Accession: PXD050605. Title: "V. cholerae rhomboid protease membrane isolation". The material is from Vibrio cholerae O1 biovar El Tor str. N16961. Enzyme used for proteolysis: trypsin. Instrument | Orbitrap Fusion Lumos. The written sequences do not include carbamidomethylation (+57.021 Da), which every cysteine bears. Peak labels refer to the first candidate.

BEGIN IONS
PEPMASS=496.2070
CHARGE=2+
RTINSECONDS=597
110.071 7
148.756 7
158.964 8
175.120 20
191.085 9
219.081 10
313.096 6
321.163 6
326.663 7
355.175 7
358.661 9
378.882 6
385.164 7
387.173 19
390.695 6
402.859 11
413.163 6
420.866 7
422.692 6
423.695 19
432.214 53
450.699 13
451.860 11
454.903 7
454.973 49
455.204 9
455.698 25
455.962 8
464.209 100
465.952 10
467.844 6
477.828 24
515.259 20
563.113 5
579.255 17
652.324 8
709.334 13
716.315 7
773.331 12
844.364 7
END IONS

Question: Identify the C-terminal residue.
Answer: Arginine [R].

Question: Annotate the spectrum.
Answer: 110.071 [immonium H], 175.120 [y1], 191.085 [a2], 219.081 [b2], 326.663 [y6-CH4SO++], 355.175 [y7-CH4SO++], 358.661 [y6++], 385.164 [a4], 387.173 [y7++], 413.163 [b4], 422.692 [y8++], 432.214 [y4], 464.209 [prec-CH4SO++], 515.259 [y5-CH4SO], 579.255 [y5], 709.334 [y7-CH4SO], 716.315 [y6], 773.331 [y7], 844.364 [y8]

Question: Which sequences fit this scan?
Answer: M[Oxidation]AGHM[Oxidation]GAER [very high]